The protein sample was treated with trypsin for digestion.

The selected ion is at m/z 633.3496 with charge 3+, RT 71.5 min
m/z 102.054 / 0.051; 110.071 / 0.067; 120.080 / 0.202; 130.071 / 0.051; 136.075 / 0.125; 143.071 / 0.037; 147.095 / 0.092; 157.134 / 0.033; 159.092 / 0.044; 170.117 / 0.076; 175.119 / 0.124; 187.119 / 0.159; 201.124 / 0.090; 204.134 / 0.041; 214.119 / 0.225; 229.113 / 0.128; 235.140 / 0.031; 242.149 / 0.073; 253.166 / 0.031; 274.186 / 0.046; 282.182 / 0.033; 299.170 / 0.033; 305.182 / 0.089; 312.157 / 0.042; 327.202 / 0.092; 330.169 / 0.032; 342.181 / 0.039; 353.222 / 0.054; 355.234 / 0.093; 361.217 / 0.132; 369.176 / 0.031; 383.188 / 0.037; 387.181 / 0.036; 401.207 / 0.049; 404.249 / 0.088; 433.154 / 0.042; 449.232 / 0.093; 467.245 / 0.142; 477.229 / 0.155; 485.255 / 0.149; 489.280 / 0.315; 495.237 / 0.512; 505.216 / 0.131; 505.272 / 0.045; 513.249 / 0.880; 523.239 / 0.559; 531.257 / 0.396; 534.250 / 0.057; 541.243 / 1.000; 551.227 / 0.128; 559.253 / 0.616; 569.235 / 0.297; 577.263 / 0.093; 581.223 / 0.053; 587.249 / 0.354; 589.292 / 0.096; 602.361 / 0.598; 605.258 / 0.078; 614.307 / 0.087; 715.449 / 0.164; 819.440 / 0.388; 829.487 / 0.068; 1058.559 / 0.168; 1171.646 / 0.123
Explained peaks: 175.119 = y1, 274.186 = y2, 361.217 = y3, 489.280 = y4, 602.361 = y5, 715.449 = y6, 829.487 = y7, 1058.559 = y9, 1171.646 = y10, 214.119 = b2, 327.202 = b3, 614.307 = b6, 299.170 = int. NLA, 355.234 = int. LLQ
Putative peptide: VNLADTILDNNLLQSVR
Match probability: 99%
Modifications: none; Elemental formula: C81H140N24O28; Matched intensity: 22%; Bonds covered: 12 of 16; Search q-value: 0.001; Measured neutral mass: 1897.027 Da; Order taken from the database: V1-N2, A4-T6, D9-N10